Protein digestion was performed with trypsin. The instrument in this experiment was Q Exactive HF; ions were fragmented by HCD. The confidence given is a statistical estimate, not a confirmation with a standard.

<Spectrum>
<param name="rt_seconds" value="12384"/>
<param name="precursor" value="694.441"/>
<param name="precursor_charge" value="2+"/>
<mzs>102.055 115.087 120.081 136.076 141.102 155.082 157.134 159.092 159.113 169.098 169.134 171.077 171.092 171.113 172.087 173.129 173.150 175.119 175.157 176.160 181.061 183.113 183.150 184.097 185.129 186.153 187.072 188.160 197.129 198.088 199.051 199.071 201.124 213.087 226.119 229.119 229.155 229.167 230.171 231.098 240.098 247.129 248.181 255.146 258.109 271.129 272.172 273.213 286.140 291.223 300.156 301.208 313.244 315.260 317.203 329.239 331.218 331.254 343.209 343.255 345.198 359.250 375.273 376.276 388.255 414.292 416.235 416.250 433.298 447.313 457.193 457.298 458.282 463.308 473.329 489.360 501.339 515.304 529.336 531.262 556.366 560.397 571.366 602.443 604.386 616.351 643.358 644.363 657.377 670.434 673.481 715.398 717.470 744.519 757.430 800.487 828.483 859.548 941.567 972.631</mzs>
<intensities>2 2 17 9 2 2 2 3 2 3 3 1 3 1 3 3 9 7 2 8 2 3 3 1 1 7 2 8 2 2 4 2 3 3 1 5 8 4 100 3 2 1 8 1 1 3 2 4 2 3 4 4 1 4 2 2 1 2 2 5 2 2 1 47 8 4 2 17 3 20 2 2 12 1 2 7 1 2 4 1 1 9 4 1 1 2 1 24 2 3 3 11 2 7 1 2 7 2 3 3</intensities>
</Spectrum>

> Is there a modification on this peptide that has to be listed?
Yes, this peptide has a TMT 6/10/11-plex tag on the N-terminus and a TMT 6/10/11-plex tag on K8.

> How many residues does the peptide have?
Length: 8 residues.

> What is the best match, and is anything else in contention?
(tmt)-WLDAIIAK(tmt) (99%)

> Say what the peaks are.
159.092 imm(W)
230.171 cleaved tag
300.156 int LDA
359.250 y1-NH3
376.276 y1
388.255 a1
416.250 b1
447.313 y2
501.339 a2
529.336 b2
560.397 y3
644.363 b3
673.481 y4
715.398 b4
744.519 y5
800.487 a5
828.483 b5
859.548 y6
941.567 b6
972.631 y7